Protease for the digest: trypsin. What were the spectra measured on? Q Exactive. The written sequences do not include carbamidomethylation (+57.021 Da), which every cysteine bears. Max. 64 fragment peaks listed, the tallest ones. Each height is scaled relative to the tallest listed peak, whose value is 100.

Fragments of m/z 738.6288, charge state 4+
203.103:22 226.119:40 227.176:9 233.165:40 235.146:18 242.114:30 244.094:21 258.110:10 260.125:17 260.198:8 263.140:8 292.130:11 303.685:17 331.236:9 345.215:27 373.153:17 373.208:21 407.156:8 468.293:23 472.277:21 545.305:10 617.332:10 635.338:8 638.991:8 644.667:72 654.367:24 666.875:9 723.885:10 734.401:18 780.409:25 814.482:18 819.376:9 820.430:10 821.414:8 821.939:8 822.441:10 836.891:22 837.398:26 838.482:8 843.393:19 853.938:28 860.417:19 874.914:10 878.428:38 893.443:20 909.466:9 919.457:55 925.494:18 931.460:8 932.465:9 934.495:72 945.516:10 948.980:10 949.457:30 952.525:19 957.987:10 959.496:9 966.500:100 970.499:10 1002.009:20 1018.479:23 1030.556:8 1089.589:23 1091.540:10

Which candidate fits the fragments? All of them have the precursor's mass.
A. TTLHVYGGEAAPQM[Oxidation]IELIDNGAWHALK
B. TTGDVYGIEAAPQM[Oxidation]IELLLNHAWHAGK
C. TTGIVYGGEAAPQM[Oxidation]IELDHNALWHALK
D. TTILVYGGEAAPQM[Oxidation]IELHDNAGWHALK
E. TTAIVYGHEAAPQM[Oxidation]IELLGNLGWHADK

Candidate C, TTGIVYGGEAAPQM[Oxidation]IELDHNALWHALK.

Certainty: very high, 99%
Fragment annotation: 260.198 [y2], 331.236 [y3], 468.293 [y4], 654.367 [y5], 838.482 [y7], 952.525 [y8], 1089.589 [y9], 545.305 [y9 2+], 723.885 [y12 2+], 780.409 [y13 2+], 853.938 [y14 2+], 966.500 [y16 2+], 644.667 [y16 3+], 1002.009 [y17 2+], 860.417 [y23 3+], 203.103 [b2], 260.125 [b3], 373.208 [b4], 472.277 [b5], 635.338 [b6], 878.428 [b9], 949.457 [b10], 821.939 [y14-CH4SO 2+], 909.466 [y15-NH3 2+], 934.495 [y16-CH4SO 2+], 957.987 [y16-NH3 2+], 242.114 [b3-H2O], 617.332 [b6-H2O], 931.460 [b10-H2O], 345.215 [a4], 226.119 [internal PQ], 235.146 [internal VY-CO], 244.094 [internal GGE], 258.110 [internal GEA], 263.140 [internal VY], 373.153 [internal PQM[Oxidation]], 407.156 [internal YGGE], 822.441 [y14-CH4SO 2+ isotope], 932.465 [b10-H2O isotope]